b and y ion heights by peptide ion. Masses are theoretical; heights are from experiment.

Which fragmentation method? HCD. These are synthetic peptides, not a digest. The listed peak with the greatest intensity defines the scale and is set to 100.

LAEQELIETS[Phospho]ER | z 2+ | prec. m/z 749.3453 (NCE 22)
[175.119,13] = y1,
[185.128,28] = b2,
[304.162,14] = y2,
[314.171,16] = b3,
[442.230,28] = b4,
[471.160,33] = y3,
[571.272,50] = b5,
[572.208,40] = y4,
[592.763,20] = y9++,
[657.285,39] = y10++,
[684.356,70] = b6,
[692.803,13] = y11++,
[701.250,46] = y5,
[797.440,62] = b7,
[814.334,100] = y6,
[926.483,30] = b8,
[927.418,70] = y7,
[1027.531,13] = b9,
[1056.461,37] = y8,
[1184.520,11] = y9,
[1313.562,6] = y10

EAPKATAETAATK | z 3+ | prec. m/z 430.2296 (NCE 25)
[147.113,10] = y1,
[195.621,4] = y4++,
[201.087,18] = b2,
[246.145,20] = y5++,
[248.160,24] = y2,
[299.663,13] = b6++,
[310.666,3] = y6++,
[319.198,41] = y3,
[346.185,3] = y7++,
[390.235,57] = y4,
[491.282,100] = y5,
[496.275,12] = y10++,
[544.801,84] = y11++,
[580.320,40] = y12++,
[598.320,19] = b6,
[620.325,48] = y6,
[669.357,2] = b7,
[691.362,15] = y7,
[792.410,4] = y8,
[863.447,20] = y9

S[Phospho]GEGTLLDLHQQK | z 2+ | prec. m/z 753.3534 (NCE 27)
[147.113,13] = y1,
[225.027,7] = b2,
[275.171,15] = y2,
[354.070,25] = b3,
[403.230,26] = y3,
[411.091,4] = b4,
[441.246,2] = y7++,
[497.788,7] = y8++,
[512.139,12] = b5,
[540.289,46] = y4,
[548.311,10] = y9++,
[576.822,90] = y10++,
[625.223,3] = b6,
[641.344,21] = y11++,
[653.373,49] = y5,
[669.854,31] = y12++,
[738.307,3] = b7,
[768.400,100] = y6,
[853.334,5] = b8,
[881.484,88] = y7,
[994.568,62] = y8,
[1095.616,19] = y9,
[1103.477,9] = b10,
[1152.637,50] = y10,
[1231.535,7] = b11,
[1359.594,5] = b12

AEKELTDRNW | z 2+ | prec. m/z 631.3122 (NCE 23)
[529.267,25] = b9++,
[531.272,100] = y8++,
[691.316,25] = y5,
[804.400,25] = y6,
[933.442,25] = y7

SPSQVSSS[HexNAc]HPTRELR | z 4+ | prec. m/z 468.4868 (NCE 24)
[185.092,100] = b2,
[272.124,43] = b3,
[288.203,28] = y2,
[400.183,55] = b4,
[499.251,48] = b5,
[599.812,16] = y8++

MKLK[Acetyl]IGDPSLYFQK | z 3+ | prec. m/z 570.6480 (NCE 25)
[147.113,4] = y1,
[260.143,4] = b2,
[272.170,3] = b4++,
[275.171,4] = y2,
[293.155,2] = y4++,
[328.712,3] = b5++,
[349.697,3] = y5++,
[414.736,23] = b7++,
[422.240,12] = y3,
[441.740,100] = y7++,
[463.262,2] = b8++,
[499.253,4] = y8++,
[506.778,7] = b9++,
[543.332,16] = b4,
[563.320,4] = b10++,
[584.306,2] = y10++,
[585.303,37] = y4,
[656.416,13] = b5,
[698.387,21] = y5,
[713.438,3] = b6,
[718.386,1] = b12++,
[725.901,2] = y12++,
[785.419,21] = y6,
[789.948,5] = y13++,
[828.465,51] = b7,
[882.472,39] = y7,
[997.499,3] = y8,
[1012.550,6] = b9,
[1054.520,7] = y9,
[1125.634,2] = b10

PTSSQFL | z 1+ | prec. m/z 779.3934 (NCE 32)
[132.102,20] = y1,
[199.108,58] = b2,
[279.170,39] = y2,
[286.140,43] = b3,
[373.172,41] = b4,
[407.229,13] = y3,
[494.261,6] = y4,
[501.230,100] = b5,
[648.299,56] = b6

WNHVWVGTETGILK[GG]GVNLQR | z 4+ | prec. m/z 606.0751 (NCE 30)
[175.119,12] = y1,
[301.130,2] = b2,
[303.178,13] = y2,
[362.172,8] = b5++,
[411.706,3] = b6++,
[416.262,15] = y3,
[438.188,13] = b3,
[438.261,1] = y11+++,
[440.217,2] = b7++,
[464.770,24] = y7++,
[490.741,3] = b8++,
[521.312,32] = y8++,
[530.305,53] = y4,
[537.257,20] = b4,
[555.262,3] = b9++,
[577.854,7] = y9++,
[606.365,17] = y10++,
[629.373,15] = y5,
[634.296,3] = b11++,
[656.888,22] = y11++,
[686.394,100] = y6,
[721.410,8] = y12++,
[723.336,24] = b5,
[771.934,3] = y13++,
[800.444,13] = y14++,
[822.405,15] = b6,
[868.449,1] = b14++,
[879.426,8] = b7,
[928.532,28] = y7,
[980.474,3] = b8,
[1041.616,17] = y8,
[1109.516,2] = b9,
[1211.722,3] = y10

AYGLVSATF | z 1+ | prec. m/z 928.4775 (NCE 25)
[267.134,19] = y2,
[292.129,37] = b3,
[405.213,100] = b4,
[425.203,9] = y4,
[504.282,81] = b5,
[524.271,21] = y5,
[591.314,40] = b6,
[662.351,52] = b7,
[694.377,10] = y7,
[763.398,36] = b8

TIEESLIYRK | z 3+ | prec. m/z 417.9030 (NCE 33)
[147.113,11] = y1,
[215.139,30] = b2,
[290.184,7] = y4++,
[303.214,13] = y2,
[344.182,3] = b3,
[346.726,7] = y5++,
[390.242,14] = y6++,
[454.764,5] = y7++,
[466.277,100] = y3,
[519.285,14] = y8++,
[575.827,4] = y9++,
[579.361,96] = y4,
[692.445,29] = y5,
[779.477,76] = y6,
[908.520,22] = y7,
[1037.563,9] = y8

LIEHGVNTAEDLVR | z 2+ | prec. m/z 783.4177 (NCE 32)
[175.119,18] = y1,
[227.175,17] = b2,
[274.187,4] = y2,
[356.218,3] = b3,
[387.271,30] = y3,
[493.277,16] = b4,
[502.298,11] = y4,
[550.298,14] = b5,
[590.286,1] = b11++,
[605.812,100] = y11++,
[631.341,6] = y5,
[649.367,11] = b6,
[670.334,25] = y12++,
[702.378,12] = y6,
[726.876,10] = y13++,
[763.410,4] = b7,
[803.426,14] = y7,
[917.469,43] = y8,
[1016.537,21] = y9,
[1064.537,2] = b10,
[1073.559,90] = y10,
[1179.564,6] = b11,
[1210.617,17] = y11,
[1292.648,2] = b12,
[1339.660,13] = y12,
[1391.717,1] = b13

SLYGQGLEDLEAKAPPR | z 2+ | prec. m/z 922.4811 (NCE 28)
[175.119,14] = y1,
[201.123,14] = b2,
[369.224,100] = y3,
[421.208,7] = b4,
[440.262,43] = y4,
[568.357,14] = y5,
[639.394,21] = y6,
[648.351,21] = y12++,
[712.381,7] = y13++,
[740.891,57] = y14++,
[768.436,7] = y7,
[822.423,79] = y15++,
[881.520,29] = y8,
[963.442,7] = b9,
[996.547,36] = y9,
[1125.590,50] = y10,
[1238.674,14] = y11,
[1295.695,86] = y12,
[1404.701,7] = b13,
[1475.738,36] = b14,
[1480.775,29] = y14

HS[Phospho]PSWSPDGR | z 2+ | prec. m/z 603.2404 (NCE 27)
[175.119,3] = y1,
[232.140,40] = y2,
[305.065,61] = b2,
[444.220,10] = y4,
[451.212,2] = y8++,
[531.252,16] = y5,
[534.711,4] = y9++,
[675.229,4] = b5,
[717.331,7] = y6,
[762.261,4] = b6,
[804.363,3] = y7,
[901.416,100] = y8,
[974.340,17] = b8,
[1068.415,9] = y9

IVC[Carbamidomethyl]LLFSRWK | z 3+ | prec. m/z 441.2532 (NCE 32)
[147.113,7] = y1,
[213.160,14] = b2,
[333.192,5] = y2,
[362.200,6] = y5++,
[373.190,18] = b3,
[418.742,10] = y6++,
[475.285,7] = y7++,
[486.274,3] = b4,
[489.293,6] = y3,
[555.300,32] = y8++,
[576.325,39] = y4,
[604.834,16] = y9++,
[723.394,92] = y5,
[836.478,100] = y6,
[949.562,38] = y7,
[1109.592,5] = y8